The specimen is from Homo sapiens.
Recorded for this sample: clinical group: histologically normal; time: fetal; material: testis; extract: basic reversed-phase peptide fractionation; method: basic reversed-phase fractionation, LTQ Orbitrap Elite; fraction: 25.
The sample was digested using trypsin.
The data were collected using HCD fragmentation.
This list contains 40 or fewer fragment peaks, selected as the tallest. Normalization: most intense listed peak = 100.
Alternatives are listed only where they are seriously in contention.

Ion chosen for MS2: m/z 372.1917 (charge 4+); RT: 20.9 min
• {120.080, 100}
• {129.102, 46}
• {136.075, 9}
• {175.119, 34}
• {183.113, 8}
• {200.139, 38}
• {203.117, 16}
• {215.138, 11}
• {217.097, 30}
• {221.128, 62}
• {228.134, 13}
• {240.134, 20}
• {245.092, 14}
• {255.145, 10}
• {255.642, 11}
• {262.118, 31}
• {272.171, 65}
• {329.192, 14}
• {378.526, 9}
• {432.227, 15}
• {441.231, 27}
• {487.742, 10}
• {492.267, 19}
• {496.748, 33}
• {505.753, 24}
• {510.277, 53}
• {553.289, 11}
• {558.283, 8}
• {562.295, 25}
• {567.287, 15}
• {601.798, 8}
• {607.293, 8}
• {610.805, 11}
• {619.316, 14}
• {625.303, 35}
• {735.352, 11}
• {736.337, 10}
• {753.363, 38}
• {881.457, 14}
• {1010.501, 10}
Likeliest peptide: TFNLEKQN(+0.98)HTPR
Certainty: 0.95
Other candidates: TFNLEKQ(+0.98)NHTPR (0.05)
Modifications: deamidation on N8; Error: +0.3 ppm; Bond coverage: 9 of 11; Protein's organism: Homo sapiens; Order not shown by the fragments: T1-F2, H9-T10
Identified fragments (top candidate): y1 = 175.119; y2 = 272.171; y4 = 510.277; y4^2 = 255.642; y5 = 625.303; y6 = 753.363; y7 = 881.457; y7^2 = 441.231; y8 = 1010.501; y8^2 = 505.753; y9^2 = 562.295; y10^2 = 619.316; y2-NH3 = 255.145; y4-H2O = 492.267; y5-H2O = 607.293; y6-H2O = 735.352; y6-NH3 = 736.337; y7-H2O^2 = 432.227; y8-H2O^2 = 496.748; y9-H2O^2 = 553.289; y10-NH3^2 = 610.805; a2 = 221.128; internal-NL-CO = 200.139; internal-NL = 228.134; internal-FN = 262.118; imm(F) = 120.080